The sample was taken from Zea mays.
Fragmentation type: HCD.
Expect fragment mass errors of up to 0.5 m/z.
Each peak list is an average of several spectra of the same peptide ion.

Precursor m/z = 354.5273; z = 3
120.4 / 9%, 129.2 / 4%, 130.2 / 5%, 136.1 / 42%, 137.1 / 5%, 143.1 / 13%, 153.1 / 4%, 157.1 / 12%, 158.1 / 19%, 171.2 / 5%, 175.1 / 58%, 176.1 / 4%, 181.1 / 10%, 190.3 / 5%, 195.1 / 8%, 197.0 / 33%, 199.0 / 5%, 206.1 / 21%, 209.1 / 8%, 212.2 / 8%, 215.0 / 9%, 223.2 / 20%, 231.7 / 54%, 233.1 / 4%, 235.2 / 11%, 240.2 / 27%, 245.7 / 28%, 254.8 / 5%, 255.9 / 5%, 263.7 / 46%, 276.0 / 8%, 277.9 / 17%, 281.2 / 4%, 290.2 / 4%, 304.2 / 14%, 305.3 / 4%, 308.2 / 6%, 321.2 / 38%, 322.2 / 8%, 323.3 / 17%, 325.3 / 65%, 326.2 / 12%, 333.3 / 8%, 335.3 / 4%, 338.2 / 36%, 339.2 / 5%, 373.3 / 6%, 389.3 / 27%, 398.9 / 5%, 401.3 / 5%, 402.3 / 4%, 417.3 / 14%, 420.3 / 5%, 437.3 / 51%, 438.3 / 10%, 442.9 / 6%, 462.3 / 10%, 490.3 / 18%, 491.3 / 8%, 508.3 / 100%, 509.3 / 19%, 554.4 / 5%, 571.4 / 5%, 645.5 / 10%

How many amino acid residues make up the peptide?
It has 8 residues.

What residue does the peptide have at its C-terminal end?
Arginine, i.e. R.

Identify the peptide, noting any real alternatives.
{"RM(+15.99)LHAVYR": "high, 99%"}

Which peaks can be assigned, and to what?
mz,ion
175.1,y1
338.2,y2
437.3,y3
508.3,y4
254.8,y4++
645.5,y5
323.3,y5++
304.2,b2
417.3,b3
554.4,b4
277.9,b4++
157.1,y1-H2O
158.1,y1-NH3
321.2,y2-NH3
420.3,y3-NH3
129.2,a1
389.3,a3
136.1,imm(Y)
438.3,y3 isotope
509.3,y4 isotope

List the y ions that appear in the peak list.
y1, y2, y3, y4 and y5.

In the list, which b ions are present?
b2, b3 and b4.

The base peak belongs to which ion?
m/z 508.3, ion y4, the last 4 residues (AVYR), charge 1+.

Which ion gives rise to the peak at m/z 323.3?
The annotation at m/z 323.3 is y5++, which stands for the last 5 residues (HAVYR), charge 2+.